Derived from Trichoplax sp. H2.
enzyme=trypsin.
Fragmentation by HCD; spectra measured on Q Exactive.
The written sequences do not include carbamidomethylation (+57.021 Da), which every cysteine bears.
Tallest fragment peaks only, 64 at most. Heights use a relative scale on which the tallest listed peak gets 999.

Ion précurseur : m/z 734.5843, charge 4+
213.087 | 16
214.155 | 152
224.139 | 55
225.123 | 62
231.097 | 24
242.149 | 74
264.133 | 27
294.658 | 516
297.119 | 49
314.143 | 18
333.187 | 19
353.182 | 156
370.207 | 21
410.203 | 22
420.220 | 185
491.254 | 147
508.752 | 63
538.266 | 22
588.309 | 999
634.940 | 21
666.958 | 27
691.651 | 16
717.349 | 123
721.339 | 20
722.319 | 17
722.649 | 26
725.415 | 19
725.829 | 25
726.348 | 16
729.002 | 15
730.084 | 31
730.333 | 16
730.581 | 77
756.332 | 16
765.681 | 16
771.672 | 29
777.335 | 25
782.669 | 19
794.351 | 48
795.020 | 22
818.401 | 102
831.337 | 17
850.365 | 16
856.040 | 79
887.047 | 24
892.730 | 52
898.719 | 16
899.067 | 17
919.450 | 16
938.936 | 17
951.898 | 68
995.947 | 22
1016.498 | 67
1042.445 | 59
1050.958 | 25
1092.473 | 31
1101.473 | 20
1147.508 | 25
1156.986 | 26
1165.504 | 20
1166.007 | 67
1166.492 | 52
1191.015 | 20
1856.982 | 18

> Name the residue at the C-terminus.
Arginine [R].

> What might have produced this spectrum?
1) QLQGQSSSEDSKDRDEEPTTEPASTGR	very high

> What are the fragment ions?
213.087  int(TE-H2O)
214.155  a2
224.139  b2-H2O
225.123  b2-NH3
231.097  int(TE)
242.149  b2
294.658  y6++
314.143  int(QGQ)
333.187  y3
353.182  b3-NH3
370.207  b3
410.203  b4-NH3
420.220  y4
491.254  y5
508.752  y10++
538.266  b5-NH3
588.309  y6
717.349  y7
730.084  precursor-H2O++++
730.333  precursor-NH3++++
794.351  y22+++
818.401  y8
856.040  y24+++
898.719  y25+++
919.450  y9
951.898  b17-NH3++
995.947  y18++
1016.498  y10
1042.445  b10-H2O
1050.958  b19-NH3++
1101.473  b20-NH3++
1165.504  b21-H2O++
1166.007  b21-NH3++
1191.015  y22++

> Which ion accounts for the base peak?
You are looking at y6 at m/z 588.309, which corresponds to the last 6 residues (PASTGR), charge 1+.